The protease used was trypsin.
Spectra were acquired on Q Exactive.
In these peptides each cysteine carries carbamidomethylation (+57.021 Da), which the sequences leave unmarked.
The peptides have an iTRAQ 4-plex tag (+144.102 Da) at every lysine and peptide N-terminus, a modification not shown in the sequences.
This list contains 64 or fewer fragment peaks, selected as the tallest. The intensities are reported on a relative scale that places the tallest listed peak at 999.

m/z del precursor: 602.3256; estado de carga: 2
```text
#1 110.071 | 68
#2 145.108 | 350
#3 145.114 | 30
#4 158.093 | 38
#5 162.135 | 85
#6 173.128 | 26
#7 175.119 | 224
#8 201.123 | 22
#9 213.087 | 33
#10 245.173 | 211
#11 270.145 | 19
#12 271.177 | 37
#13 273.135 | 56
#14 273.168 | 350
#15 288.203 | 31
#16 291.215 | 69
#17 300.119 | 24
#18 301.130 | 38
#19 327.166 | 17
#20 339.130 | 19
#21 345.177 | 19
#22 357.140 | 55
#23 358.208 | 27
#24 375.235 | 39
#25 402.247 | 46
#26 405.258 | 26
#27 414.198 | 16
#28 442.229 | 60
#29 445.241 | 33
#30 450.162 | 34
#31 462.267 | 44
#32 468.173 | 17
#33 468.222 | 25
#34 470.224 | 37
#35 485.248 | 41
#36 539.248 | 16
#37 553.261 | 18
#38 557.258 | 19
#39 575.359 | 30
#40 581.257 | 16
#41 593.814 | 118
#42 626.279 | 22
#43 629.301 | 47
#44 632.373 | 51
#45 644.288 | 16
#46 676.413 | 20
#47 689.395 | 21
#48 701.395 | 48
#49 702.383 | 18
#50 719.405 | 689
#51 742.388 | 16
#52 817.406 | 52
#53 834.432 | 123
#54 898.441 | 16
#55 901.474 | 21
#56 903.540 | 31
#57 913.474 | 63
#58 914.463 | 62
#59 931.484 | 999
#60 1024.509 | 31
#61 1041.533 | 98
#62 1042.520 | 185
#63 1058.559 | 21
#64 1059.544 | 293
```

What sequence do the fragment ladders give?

Since the precursor at m/z 602.3256 has charge 2+, its neutral mass is 1202.637 Da.

Stepping through the y ions from the C-terminus, beginning from water plus a proton (19.018):
y1 175.119: +156.101 = R
y2 288.203: +113.084 = L/I
y3 375.235: +87.032 = S
y4 462.267: +87.032 = S
y6 632.373: +170.106 = possibly A + V, or G + L/I (order not shown)
y7 719.405: +87.032 = S
y8 834.432: +115.027 = D
y9 931.484: +97.052 = P
From: last y ion; to: whole peptide (MH+); difference: 272.16 = Q with the terminal +144.10

The b-ion series, read from the N-terminus, with a start of 1.007 (one proton):
b1 273.168: +272.161 = Q with the terminal +144.10
b3 485.248: +212.080 = possibly D + P (order not shown)
b5 629.301: +144.053 = possibly G + S (order not shown)
b6 742.388: +113.087 = L/I

b 629.301 plus y 632.373 differs from the neutral mass plus two protons by 57.02 = G

Calculated mass 1202.638 Da; matched peptide QPDSGISSIR. The mass differences alone cannot distinguish L from I.

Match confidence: 99%
Fragment assignments:
tag ion	145.108
y1-NH3	158.093
IS-CO internal	173.128
y1	175.119
IS internal	201.123
PD internal	213.087
a1	245.173
y2-NH3	271.177
b1	273.168
y2	288.203
PDS internal	300.119
SGIS internal	345.177
PDSG internal	357.140
y3-NH3	358.208
y3	375.235
y4-NH3	445.241
y4	462.267
b3-NH3	468.222
PDSGI internal	470.224
b3	485.248
PDSGIS internal	557.258
precursor-NH3 2+	593.814
b5	629.301
y6	632.373
y7-H2O	701.395
y7-NH3	702.383
y7	719.405
b6	742.388
y8-NH3	817.406
y8	834.432
b8-H2O	898.441
y9-H2O	913.474
y9-NH3	914.463
y9	931.484